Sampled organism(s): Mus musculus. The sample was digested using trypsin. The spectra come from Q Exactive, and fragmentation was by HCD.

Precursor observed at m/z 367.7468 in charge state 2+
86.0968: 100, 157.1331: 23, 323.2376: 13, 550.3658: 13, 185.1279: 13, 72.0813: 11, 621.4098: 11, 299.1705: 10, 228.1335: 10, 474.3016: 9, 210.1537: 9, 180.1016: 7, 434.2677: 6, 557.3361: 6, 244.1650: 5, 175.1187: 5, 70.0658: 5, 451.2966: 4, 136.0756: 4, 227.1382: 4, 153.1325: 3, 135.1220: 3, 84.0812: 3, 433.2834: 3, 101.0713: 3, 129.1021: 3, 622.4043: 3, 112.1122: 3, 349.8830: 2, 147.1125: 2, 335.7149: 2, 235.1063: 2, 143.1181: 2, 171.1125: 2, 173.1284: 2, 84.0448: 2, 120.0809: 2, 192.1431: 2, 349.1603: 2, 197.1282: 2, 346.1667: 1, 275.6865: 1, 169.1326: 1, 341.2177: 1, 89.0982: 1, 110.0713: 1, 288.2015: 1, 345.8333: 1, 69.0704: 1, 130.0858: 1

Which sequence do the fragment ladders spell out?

Given a precursor m/z of 367.7468 and a charge of 2+, the neutral mass equals 733.479 Da.

y ions, from the C-terminus, starting at water plus a proton (19.018):
y1 153.1325: +134.1147 = K(+6.02)
y2 210.1537: +57.0212 = G
y3 323.2376: +113.0839 = L/I
y4 451.2966: +128.0590 = Q
y5 550.3658: +99.0692 = V
Interval from the last y ion to the full peptide (MH+): 184.12 = possibly A + L/I

From these steps alone: <gap 184.12>VQLGK[Label:13C(6)]. L is written for L/I.

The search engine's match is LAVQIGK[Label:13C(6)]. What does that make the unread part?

184.12 Da is LA, whose residues add up to 184.121.
The whole peptide comes to 733.479 Da, against 733.479 measured.

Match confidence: 99%
Marked peaks: 86.0968: immonium L/I; 157.1331: a2; 323.2376: y3; 550.3658: y5; 185.1279: b2; 72.0813: immonium V; 299.1705: internal AVQ; 228.1335: internal VQ; 210.1537: y2; 434.2677: y4-NH3; 451.2966: y4; 153.1325: y1; 135.1220: y1-H2O; 433.2834: y4-H2O; 101.0713: immonium Q; 143.1181: internal AV-CO; 171.1125: internal AV; 84.0448: immonium Q-NH3; 192.1431: y2-H2O; 275.6865: y5^2; 341.2177: internal VQI